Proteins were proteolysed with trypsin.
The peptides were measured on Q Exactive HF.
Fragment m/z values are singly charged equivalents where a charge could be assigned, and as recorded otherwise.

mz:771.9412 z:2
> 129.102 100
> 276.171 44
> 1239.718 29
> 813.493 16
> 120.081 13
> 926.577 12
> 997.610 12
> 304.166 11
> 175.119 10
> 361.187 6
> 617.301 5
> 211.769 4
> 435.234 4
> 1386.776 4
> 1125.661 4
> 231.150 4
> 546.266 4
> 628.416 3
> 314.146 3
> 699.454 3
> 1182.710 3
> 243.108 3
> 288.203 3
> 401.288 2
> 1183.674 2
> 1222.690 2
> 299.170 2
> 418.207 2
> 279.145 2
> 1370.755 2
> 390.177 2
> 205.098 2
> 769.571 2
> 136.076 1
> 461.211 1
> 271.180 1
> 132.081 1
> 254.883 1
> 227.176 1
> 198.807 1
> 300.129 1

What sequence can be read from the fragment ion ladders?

At charge 2+, a precursor m/z of 771.9412 gives a neutral mass of 1541.868 Da.

Reading the y ions from the C-terminus, with water plus a proton (19.018) as the start:
y1 175.119: +156.101 = R
y2 288.203: +113.084 = L/I
y3 401.288: +113.085 = L/I
y 628.416: +227.128 = a mass that would fit A + R, or L/I + N, or Q + V
y 699.454: +71.038 = A
y 813.493: +114.039 = N
y 926.577: +113.084 = L/I
y 997.610: +71.033 = A
y 1125.661: +128.051 = Q
y 1239.718: +114.057 = possibly N, or G + G
y 1386.776: +147.058 = F
Between the last y ion and the whole peptide (MH+): 156.10 = V with the terminal +57.02

The b ladder begins at 1.007 (a proton) and is read from the N-terminus:
b2 304.166: +303.159 = a mass that would fit F + R
b3 361.187: +57.021 = G
b4 418.207: +57.020 = G
b5 546.266: +128.059 = Q
b6 617.301: +71.035 = A

These steps get as far as (cam)-VFGGQALNA(227.128 Da)LLR, leaving the gaps open. Leu and Ile weigh the same, so both are written L.

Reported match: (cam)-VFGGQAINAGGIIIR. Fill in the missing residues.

Gap 227.128 -> GGI (227.127)
Calculated mass 1541.868 Da; observed 1541.868 Da.

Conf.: highly likely, 85%
Fragment ions:
ion	m/z
immonium F	120.081
a1	129.102
y1	175.119
FG internal	205.098
II internal	227.176
GGQ internal	243.108
y2-NH3	271.180
a2	276.171
y2	288.203
AIN internal	299.170
NAGG internal	300.129
b2	304.166
GGQA internal	314.146
b3	361.187
FGGQ internal	390.177
y3	401.288
b4	418.207
b5	546.266
b6	617.301
y6	628.416
y7	699.454
y8	813.493
y9	926.577
y10	997.610
y11	1125.661
y12	1182.710
y13-NH3	1222.690
y13	1239.718
y14	1386.776